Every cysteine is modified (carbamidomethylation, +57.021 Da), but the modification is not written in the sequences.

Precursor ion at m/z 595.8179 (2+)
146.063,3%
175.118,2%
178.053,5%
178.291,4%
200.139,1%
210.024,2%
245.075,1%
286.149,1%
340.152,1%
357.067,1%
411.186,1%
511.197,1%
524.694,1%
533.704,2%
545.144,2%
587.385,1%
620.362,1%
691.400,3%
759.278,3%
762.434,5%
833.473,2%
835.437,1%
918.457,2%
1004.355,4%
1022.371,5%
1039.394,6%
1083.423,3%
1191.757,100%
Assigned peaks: 245.075 -> b2, 340.152 -> b3-H2O, 411.186 -> b4-H2O, 620.362 -> y6, 691.400 -> y7, 762.434 -> y8, 833.473 -> y9
Top candidate: EDLAAAVSVSTK (strong)
PTMs: none
Molecular formula: C50H87N13O20
Calculated monoisotopic mass: 1189.6190 Da
Mass error: +1.9 ppm
Matched intensity: 9%
Bond coverage: 5 of 11
Protein match: Tight junction protein 2 (Tjp2, Q9Z0U1)
Protein's organism: Mus musculus
Measured neutral mass: 1189.621 Da

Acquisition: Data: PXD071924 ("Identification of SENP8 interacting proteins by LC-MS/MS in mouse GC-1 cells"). The sample comes from Mus musculus. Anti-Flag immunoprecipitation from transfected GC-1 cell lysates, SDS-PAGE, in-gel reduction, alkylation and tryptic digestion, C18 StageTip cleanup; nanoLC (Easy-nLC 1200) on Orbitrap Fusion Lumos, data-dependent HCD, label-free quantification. The protein sample was treated with trypsin for digestion. Acquisition instrument: Orbitrap Fusion Lumos. Fragment peaks have been charge-reduced to 1+ wherever their charge could be determined.